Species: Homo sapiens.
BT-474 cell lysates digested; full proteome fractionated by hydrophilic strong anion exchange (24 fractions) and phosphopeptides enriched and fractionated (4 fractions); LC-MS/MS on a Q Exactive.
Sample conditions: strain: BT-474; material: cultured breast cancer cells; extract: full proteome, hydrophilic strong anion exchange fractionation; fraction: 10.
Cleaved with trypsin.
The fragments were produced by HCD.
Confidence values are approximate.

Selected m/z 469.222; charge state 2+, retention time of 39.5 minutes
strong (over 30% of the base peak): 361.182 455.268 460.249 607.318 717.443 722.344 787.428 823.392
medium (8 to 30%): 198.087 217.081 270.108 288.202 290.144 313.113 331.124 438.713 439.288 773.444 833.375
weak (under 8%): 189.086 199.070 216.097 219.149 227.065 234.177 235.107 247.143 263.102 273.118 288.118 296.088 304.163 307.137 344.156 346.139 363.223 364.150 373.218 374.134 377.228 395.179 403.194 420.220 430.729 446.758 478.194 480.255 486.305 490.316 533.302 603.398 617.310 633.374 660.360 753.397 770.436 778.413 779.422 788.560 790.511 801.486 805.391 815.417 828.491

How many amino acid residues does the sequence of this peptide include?
Peptide length = 8 residues.

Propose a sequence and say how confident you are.
[Carbamyl]-ATDFVADR - 99%

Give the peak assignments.
int(TD-CO) at 189.086, b2-H2O at 198.087, int(TD-H2O) at 199.070, b2 at 216.097, int(TD) at 217.081, int(FV-CO) at 219.149, int(DF-CO) at 235.107, int(FV) at 247.143, int(DF) at 263.102, y2-NH3 at 273.118, y2 at 290.144, y5(2+) at 304.163, b3-H2O at 313.113, b3 at 331.124, y3-NH3 at 344.156, int(TDF-H2O) at 346.139, y3 at 361.182, int(TDF) at 364.150, y7-H2O(2+) at 403.194, y4 at 460.249, b4 at 478.194, y5 at 607.318, y6 at 722.344, y7 at 823.392

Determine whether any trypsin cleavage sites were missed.
Missed cleavages: none.

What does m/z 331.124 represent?
The m/z 331.124 peak is b3, meaning the first 3 residues (ATD), charge 1+.

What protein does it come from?
Isocitrate dehydrogenase [NADP], mitochondrial (IDH2, P48735), residues 181 to 188.